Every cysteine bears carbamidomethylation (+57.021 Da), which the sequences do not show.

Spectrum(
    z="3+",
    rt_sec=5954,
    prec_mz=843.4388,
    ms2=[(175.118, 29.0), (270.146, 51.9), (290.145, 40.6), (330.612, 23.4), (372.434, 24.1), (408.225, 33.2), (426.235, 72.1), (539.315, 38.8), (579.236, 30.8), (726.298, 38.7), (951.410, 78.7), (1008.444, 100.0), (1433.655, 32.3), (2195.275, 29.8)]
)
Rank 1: SSIVGLPASK[+42.0106]LGGPTLGPGAFSSDDR
Probability: 90%
Other possibilities: nothing close
Mass error: +1.1 ppm; Intensity explained: 82%; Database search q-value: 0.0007; Source protein: Histone-lysine N-methyltransferase 2D (Kmt2d, Q6PDK2); Location: 2704-2729; Protein's organism: Mus musculus; Observed mass: 2527.295 Da
Identified fragments:
175.118 y1
290.145 y2
579.236 y5
726.298 y6
951.410 y9
1008.444 y10
1433.655 y15
270.146 b3-H2O
426.235 b5-H2O
539.315 b6-H2O

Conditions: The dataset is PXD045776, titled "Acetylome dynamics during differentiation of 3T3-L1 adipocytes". The origin of the sample is Mus musculus. Experimental condition: strain: 3T3-L1; material: differentiating adipocyte cells; extract: acetyl-lysine peptide immunoaffinity enrichment. Protease for the digest: trypsin. These spectra were measured on Q Exactive HF.